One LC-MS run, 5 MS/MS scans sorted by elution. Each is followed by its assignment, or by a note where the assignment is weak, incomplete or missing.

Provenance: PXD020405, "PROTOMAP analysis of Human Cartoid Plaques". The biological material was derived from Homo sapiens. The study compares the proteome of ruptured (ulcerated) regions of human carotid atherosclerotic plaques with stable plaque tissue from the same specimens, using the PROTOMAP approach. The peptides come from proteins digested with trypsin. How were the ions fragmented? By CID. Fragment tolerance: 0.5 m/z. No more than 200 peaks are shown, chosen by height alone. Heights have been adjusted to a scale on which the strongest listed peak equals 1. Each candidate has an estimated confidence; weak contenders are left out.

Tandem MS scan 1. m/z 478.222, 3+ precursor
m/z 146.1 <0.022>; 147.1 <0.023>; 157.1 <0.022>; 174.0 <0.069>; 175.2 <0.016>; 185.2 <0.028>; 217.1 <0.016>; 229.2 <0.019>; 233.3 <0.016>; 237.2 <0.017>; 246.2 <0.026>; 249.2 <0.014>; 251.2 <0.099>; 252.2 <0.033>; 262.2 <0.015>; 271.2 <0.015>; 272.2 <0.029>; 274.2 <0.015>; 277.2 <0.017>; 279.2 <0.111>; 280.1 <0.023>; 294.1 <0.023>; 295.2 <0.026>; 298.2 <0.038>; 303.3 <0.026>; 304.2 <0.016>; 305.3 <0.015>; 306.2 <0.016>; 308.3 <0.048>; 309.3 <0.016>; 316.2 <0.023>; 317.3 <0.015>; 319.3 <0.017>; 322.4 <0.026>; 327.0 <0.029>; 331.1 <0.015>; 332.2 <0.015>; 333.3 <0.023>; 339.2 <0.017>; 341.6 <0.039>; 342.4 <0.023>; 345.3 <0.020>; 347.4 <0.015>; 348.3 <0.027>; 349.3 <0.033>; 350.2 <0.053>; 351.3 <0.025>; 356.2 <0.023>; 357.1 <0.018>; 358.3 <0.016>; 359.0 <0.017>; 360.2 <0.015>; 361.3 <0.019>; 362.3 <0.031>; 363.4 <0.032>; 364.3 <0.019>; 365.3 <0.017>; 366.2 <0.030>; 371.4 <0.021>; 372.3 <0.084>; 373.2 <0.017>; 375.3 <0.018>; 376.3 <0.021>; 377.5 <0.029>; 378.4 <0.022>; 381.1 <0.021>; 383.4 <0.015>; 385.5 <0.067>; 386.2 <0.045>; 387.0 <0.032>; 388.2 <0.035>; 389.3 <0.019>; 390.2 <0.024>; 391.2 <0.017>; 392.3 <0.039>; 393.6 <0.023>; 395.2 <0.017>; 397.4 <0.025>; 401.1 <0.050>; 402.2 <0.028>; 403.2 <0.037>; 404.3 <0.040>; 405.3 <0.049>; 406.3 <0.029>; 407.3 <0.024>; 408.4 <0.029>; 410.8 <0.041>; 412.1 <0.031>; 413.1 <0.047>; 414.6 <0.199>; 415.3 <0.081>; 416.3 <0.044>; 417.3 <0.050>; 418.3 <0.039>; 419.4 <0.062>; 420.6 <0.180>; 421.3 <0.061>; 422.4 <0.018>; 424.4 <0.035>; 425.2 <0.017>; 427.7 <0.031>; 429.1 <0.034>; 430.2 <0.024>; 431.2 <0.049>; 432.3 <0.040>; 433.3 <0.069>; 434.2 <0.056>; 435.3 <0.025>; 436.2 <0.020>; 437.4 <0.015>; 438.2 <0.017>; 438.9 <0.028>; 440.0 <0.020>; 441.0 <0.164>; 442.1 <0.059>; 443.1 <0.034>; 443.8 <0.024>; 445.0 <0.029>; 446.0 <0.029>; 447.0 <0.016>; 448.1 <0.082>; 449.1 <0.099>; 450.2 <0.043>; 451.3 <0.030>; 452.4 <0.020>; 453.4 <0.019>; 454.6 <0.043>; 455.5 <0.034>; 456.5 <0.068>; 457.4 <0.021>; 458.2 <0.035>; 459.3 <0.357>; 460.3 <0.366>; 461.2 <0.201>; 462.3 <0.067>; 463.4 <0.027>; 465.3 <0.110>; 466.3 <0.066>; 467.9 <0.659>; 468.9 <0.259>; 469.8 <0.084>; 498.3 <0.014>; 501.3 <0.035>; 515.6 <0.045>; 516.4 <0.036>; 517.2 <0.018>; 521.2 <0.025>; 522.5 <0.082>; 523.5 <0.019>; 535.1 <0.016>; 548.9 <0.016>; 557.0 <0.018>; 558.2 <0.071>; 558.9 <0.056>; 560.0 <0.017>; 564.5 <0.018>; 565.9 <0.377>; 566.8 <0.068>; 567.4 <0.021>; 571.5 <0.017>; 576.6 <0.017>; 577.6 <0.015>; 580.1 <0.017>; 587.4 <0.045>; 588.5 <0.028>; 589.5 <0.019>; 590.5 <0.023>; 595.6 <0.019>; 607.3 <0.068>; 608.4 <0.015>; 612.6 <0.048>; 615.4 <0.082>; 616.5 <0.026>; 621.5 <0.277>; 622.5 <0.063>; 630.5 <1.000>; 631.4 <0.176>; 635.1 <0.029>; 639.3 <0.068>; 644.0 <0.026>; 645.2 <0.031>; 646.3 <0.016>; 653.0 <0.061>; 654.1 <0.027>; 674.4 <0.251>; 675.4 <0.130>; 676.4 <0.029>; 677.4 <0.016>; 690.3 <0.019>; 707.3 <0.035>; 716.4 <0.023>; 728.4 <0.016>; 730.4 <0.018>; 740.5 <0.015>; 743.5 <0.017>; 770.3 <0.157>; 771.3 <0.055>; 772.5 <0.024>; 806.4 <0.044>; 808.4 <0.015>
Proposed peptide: C(cam)HMEENQRVAR as its M+3 isotope
Confidence: speculative, 30%
Close rivals: something unlisted (fair, 70%)
Matched peaks:
246.2: y2
251.2: y4++
298.2: b2
372.3: y6++
465.3: b7++

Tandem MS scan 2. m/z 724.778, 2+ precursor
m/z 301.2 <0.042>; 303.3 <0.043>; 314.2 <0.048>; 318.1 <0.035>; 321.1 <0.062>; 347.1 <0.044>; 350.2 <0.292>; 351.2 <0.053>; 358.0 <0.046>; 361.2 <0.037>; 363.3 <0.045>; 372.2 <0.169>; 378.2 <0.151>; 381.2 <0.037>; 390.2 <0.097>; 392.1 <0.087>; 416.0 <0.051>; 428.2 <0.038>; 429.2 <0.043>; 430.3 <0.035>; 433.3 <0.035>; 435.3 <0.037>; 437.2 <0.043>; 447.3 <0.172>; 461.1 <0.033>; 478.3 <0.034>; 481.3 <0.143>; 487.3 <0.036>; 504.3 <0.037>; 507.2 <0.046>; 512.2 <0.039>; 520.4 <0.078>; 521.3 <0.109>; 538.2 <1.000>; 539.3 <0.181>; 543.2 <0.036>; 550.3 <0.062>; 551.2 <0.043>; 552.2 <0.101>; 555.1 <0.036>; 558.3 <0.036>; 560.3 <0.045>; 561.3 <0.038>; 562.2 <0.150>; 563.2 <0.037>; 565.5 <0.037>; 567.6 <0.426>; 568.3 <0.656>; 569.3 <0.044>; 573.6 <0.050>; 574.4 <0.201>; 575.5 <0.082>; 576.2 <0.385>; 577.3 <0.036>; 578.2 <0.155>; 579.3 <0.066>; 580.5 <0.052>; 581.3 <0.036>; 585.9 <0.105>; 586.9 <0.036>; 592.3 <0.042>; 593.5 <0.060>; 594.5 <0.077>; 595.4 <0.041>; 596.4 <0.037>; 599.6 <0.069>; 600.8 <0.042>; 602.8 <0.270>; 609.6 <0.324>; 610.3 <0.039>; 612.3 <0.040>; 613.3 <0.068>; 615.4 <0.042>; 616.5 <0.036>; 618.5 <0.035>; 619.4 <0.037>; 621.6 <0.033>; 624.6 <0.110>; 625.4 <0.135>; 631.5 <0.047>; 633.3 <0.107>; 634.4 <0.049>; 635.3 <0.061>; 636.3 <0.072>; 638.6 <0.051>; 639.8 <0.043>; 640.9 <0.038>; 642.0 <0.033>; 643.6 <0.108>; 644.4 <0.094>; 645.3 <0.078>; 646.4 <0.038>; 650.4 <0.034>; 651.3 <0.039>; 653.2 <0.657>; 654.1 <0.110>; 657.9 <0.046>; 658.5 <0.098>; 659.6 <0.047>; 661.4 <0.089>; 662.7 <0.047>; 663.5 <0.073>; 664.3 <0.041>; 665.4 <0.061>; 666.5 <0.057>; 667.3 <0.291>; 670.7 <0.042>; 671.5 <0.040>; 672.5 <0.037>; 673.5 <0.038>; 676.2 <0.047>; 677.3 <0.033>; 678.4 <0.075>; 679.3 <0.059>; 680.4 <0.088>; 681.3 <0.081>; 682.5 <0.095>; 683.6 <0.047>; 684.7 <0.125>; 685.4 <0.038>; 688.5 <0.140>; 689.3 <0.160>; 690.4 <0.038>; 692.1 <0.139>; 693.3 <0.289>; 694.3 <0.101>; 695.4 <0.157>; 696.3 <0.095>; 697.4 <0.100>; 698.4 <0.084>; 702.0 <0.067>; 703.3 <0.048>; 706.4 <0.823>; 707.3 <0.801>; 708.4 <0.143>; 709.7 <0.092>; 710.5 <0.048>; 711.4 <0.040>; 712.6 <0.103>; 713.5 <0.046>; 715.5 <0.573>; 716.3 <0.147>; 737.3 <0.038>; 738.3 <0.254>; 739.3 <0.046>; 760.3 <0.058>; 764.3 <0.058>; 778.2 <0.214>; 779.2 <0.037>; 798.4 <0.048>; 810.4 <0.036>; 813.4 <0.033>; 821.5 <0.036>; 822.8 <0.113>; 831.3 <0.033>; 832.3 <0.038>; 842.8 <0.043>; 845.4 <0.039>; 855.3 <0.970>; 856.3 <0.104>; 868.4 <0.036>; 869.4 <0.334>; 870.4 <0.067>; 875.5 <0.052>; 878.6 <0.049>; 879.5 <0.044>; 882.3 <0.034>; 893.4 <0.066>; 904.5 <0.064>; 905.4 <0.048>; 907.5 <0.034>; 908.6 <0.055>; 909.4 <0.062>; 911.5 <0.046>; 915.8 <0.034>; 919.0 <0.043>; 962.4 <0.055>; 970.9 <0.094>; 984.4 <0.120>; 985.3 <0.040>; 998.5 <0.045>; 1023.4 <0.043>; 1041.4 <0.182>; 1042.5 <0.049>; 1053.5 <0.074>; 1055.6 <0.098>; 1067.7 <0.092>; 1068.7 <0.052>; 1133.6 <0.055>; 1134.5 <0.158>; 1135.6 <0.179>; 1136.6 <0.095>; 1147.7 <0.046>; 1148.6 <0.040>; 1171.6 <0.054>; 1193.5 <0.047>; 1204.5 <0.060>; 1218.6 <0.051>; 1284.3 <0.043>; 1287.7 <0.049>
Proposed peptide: no peptide assigned

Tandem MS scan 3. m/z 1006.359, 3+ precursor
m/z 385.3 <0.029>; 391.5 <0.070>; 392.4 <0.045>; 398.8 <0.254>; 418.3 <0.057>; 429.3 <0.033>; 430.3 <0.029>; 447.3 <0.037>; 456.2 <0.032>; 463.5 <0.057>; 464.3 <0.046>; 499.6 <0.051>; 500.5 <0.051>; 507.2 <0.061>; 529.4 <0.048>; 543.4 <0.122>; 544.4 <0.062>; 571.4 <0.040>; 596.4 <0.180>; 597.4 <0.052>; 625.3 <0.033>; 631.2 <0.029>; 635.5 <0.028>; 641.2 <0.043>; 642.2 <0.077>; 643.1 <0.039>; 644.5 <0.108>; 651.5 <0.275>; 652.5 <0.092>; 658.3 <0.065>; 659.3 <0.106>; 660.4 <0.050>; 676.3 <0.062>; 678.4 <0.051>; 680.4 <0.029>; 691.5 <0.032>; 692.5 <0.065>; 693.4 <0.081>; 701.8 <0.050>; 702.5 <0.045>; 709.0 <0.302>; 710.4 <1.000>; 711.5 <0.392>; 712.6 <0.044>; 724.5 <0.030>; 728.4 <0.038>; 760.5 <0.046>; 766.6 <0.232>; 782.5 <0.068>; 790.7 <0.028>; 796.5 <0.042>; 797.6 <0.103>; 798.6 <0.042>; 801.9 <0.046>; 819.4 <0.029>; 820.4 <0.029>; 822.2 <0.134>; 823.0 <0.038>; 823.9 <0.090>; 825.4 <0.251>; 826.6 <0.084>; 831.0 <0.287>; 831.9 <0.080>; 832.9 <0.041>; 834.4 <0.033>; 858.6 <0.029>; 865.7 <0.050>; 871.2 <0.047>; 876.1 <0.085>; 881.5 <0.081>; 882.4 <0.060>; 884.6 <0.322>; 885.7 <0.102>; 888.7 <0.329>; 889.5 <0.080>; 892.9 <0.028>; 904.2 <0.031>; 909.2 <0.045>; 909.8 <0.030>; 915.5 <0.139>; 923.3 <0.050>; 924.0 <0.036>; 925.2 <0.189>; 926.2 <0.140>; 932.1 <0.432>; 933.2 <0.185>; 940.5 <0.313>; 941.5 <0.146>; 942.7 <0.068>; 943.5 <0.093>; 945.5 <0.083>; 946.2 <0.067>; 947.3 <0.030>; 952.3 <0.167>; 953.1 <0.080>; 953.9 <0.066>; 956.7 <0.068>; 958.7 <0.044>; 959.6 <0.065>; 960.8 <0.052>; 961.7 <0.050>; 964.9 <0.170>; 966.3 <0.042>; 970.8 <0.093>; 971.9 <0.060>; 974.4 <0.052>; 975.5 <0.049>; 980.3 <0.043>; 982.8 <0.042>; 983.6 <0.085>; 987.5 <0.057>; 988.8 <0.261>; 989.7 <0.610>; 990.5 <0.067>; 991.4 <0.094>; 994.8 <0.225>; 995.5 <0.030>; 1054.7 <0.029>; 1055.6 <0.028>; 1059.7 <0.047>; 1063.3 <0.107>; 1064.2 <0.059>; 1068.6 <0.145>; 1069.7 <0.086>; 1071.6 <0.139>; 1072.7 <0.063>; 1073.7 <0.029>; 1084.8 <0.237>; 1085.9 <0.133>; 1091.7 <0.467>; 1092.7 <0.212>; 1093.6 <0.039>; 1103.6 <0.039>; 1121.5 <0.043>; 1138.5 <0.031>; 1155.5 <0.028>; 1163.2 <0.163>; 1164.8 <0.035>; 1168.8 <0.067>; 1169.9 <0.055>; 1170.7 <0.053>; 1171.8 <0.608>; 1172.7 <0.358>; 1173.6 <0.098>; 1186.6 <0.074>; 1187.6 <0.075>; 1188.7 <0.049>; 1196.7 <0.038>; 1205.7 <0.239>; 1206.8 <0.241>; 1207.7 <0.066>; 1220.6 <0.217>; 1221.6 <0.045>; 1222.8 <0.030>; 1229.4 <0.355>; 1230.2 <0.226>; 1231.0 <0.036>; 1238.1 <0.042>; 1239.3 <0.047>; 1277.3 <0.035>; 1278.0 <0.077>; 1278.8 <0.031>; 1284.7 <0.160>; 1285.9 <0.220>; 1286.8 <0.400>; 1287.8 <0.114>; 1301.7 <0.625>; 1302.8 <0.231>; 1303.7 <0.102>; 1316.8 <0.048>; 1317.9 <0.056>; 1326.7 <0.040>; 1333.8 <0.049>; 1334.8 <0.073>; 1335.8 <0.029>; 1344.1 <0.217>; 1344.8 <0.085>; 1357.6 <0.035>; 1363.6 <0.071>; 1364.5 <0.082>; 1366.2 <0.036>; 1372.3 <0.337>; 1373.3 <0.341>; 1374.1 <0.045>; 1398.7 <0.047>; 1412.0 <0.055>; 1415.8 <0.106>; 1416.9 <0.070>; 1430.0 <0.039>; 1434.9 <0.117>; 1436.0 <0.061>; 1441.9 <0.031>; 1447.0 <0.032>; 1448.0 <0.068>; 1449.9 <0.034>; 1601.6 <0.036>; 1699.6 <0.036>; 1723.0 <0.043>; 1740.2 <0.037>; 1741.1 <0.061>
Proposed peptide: C(cam)NGDNDC(cam)GDFSDEDDC(cam)ESE(me)PRPPC(cam)R
Confidence: speculative, 25%
Close rivals: C(cam)NGDNDC(cam)GDFSDEDDC(cam)ESEPR(me)PPC(cam)R (speculative, 25%); C(cam)NGDNDC(cam)GDFSDEDDC(cam)E(me)SEPRPPC(cam)R (speculative, 15%); C(cam)NGDNDC(cam)GDFSDEDDC(cam)ESEPRPPC(cam)R(me) (speculative, 10%); something unlisted (speculative, 25%)
Too few site-determining ions to place the modification firmly.
Matched peaks (first sequence):
529.4: y4
651.5: y10++
676.3: b6
709.0: y11++ or y17+++
766.6: y12++
782.5: y6
831.0: y13++
876.1: b8-NH3
888.7: y14++
932.1: y15++
1063.3: y17++
1091.7: y18++
1171.8: y19++
1229.4: y20++
1285.9: y21++
1301.7: y10
1302.8: y10 isotope
1372.3: y23++

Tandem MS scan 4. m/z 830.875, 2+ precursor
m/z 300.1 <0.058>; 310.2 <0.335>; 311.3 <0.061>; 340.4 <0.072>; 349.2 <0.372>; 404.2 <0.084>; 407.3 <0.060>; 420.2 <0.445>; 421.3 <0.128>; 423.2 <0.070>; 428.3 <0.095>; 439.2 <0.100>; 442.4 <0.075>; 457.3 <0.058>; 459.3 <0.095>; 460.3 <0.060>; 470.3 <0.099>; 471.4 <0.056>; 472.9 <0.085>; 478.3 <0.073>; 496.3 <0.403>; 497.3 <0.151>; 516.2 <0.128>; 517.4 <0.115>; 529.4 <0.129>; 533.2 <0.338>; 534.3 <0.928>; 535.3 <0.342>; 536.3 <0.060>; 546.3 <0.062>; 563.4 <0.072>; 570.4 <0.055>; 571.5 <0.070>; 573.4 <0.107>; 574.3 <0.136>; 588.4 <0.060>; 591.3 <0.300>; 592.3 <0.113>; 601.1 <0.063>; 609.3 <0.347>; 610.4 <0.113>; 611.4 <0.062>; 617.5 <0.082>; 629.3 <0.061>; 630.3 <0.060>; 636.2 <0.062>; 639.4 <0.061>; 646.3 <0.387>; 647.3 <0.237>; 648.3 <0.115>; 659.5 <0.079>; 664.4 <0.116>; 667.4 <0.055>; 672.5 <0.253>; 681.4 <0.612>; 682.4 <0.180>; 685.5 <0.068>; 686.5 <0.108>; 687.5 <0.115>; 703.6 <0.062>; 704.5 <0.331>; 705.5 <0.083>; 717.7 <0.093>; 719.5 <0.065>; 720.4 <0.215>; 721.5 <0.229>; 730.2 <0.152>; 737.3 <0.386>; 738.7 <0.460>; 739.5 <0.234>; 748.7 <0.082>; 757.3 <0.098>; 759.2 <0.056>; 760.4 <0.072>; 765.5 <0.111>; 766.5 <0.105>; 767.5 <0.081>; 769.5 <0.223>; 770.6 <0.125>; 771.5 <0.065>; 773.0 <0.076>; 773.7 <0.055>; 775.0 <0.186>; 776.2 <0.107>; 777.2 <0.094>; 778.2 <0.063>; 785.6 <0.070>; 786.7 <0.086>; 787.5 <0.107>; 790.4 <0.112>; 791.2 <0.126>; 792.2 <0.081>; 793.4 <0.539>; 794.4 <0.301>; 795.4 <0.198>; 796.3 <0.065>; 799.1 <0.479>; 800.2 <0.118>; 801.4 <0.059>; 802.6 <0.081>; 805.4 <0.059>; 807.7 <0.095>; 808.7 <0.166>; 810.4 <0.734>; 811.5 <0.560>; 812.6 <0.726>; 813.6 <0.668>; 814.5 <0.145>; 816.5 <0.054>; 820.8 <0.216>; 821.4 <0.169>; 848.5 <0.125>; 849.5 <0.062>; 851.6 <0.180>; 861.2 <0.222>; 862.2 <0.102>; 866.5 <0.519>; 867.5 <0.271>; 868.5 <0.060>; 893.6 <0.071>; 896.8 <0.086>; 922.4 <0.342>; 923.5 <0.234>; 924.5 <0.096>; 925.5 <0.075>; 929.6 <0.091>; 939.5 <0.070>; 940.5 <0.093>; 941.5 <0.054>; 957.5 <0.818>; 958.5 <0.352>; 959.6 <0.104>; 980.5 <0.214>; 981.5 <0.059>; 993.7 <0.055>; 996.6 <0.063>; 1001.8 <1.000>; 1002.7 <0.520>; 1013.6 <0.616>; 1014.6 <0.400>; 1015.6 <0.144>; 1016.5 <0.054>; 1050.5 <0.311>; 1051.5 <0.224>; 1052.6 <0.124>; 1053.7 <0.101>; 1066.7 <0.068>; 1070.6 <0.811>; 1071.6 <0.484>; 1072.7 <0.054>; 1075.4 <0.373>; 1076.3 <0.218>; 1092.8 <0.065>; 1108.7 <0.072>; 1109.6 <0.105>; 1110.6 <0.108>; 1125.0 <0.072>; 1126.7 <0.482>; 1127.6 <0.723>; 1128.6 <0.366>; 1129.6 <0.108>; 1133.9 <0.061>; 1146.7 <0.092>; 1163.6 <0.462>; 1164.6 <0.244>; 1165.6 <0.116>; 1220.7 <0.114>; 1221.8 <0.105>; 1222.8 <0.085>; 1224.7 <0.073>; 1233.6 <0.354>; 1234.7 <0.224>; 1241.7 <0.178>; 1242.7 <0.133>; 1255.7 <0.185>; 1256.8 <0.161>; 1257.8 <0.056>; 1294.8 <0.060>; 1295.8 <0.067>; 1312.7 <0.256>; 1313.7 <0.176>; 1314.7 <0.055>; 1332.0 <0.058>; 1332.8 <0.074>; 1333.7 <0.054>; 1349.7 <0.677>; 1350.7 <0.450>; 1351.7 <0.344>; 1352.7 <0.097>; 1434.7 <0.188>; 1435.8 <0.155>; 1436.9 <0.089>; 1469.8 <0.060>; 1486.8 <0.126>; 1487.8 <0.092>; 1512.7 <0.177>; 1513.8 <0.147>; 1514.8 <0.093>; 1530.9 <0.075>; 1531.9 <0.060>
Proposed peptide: ALDQYLM(ox)EFNAC(pam)R
Confidence: good, 90%
Matched peaks:
349.2: y2
420.2: y3
421.3: y3 isotope
428.3: b4
534.3: y4
535.3: y4 isotope
563.4: a5
573.4: b5-H2O
574.3: b5-NH3
591.3: b5
592.3: b5 isotope
617.5: y9++
664.4: y5-NH3
681.4: y5
682.4: y5 isotope
686.5: b6-H2O
704.5: b6
705.5: b6 isotope
810.4: y6
939.5: y7-H2O
957.5: y7
958.5: y7 isotope
980.5: b8
981.5: b8 isotope
1070.6: y8
1071.6: y8 isotope
1109.6: b9-H2O
1127.6: b9
1128.6: b9 isotope
1224.7: b10-NH3
1233.6: y9
1234.7: y9 isotope
1241.7: b10
1242.7: b10 isotope
1312.7: b11
1313.7: b11 isotope

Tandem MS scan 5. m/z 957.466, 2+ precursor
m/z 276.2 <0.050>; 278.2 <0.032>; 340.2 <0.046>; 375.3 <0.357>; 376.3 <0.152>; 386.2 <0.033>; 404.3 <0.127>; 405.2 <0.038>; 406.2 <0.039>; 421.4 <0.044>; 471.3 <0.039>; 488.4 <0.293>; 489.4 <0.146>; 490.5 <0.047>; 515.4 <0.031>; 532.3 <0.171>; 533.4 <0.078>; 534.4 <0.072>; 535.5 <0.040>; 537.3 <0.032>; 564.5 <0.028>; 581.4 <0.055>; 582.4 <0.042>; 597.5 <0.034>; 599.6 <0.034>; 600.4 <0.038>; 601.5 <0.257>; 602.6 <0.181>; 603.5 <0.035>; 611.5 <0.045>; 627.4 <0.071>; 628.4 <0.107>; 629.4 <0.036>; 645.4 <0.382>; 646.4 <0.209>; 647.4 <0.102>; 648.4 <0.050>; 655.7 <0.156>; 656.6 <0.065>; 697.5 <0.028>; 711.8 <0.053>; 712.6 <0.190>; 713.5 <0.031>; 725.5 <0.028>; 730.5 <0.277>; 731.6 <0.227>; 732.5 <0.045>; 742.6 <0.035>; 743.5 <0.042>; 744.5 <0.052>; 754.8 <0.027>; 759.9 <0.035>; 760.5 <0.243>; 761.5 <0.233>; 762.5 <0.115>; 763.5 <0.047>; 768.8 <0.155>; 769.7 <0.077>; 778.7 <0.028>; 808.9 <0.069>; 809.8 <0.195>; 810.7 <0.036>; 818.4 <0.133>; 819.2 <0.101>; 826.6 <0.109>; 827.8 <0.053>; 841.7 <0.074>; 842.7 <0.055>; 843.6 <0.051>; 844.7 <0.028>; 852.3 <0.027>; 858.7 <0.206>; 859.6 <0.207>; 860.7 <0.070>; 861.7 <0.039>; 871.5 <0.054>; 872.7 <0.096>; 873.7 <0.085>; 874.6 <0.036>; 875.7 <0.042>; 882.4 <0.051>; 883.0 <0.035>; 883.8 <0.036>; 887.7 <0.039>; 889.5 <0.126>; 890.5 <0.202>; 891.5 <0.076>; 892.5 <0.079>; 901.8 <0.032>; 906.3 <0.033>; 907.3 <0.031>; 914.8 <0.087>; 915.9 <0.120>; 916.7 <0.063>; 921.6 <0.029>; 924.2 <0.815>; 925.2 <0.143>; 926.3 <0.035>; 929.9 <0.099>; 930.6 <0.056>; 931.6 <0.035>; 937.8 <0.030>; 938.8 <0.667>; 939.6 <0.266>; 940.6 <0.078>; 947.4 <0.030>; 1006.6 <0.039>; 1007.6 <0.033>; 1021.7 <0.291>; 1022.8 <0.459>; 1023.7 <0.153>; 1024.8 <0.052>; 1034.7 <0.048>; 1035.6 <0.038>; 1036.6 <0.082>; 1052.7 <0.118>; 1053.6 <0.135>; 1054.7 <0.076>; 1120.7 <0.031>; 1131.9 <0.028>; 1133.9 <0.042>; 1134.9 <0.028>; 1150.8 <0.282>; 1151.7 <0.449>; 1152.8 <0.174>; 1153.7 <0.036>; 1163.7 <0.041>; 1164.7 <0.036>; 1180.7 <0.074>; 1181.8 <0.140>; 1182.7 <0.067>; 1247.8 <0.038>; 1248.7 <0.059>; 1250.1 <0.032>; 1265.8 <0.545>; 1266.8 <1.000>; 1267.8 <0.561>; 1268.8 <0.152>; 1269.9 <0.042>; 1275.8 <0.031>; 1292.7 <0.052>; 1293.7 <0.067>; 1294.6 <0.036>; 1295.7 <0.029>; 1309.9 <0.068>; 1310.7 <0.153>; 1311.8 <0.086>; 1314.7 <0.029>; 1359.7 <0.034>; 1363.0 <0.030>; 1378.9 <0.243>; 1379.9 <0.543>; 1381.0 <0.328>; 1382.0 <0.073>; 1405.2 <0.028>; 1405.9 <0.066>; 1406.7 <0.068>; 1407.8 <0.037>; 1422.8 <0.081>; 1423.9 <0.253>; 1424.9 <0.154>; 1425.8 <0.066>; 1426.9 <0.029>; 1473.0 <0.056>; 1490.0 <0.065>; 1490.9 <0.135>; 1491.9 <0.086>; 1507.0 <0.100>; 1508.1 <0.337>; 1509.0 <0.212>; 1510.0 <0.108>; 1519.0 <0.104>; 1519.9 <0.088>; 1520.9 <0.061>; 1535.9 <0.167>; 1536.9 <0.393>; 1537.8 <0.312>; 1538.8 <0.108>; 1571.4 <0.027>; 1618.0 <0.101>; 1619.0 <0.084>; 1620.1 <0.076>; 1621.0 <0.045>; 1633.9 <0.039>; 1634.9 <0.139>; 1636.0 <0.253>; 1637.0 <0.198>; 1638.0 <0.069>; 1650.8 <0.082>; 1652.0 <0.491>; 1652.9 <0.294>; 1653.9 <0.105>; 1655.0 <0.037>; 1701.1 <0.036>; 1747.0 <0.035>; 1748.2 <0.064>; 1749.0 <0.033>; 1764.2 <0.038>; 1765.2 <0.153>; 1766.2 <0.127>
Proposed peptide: LDFSDTM(ox)VQ(deam)QKLDDIK as its M+1 isotope
Confidence: speculative, 35%
Close rivals: LDFSDTM(ox)VQQKLDDIK as its M+2 isotope (speculative, 20%); LDFSDTM(ox)VQQ(deam)KLDDIK as its M+1 isotope (speculative, 5%); something unlisted (tentative, 40%)
Either deamidation, or the instrument picked a heavier isotope.
Matched peaks (first sequence):
375.3: y3
826.6: b7
827.8: b7 isotope
859.6: y7
860.7: y7 isotope
1036.6: b9-H2O
1292.7: b11-H2O
1293.7: b11-NH3
1294.6: b11-NH3 isotope
1310.7: b11
1311.8: b11 isotope
1406.7: b12-NH3
1407.8: b12-NH3 isotope
1423.9: b12
1424.9: b12 isotope
1537.8: y13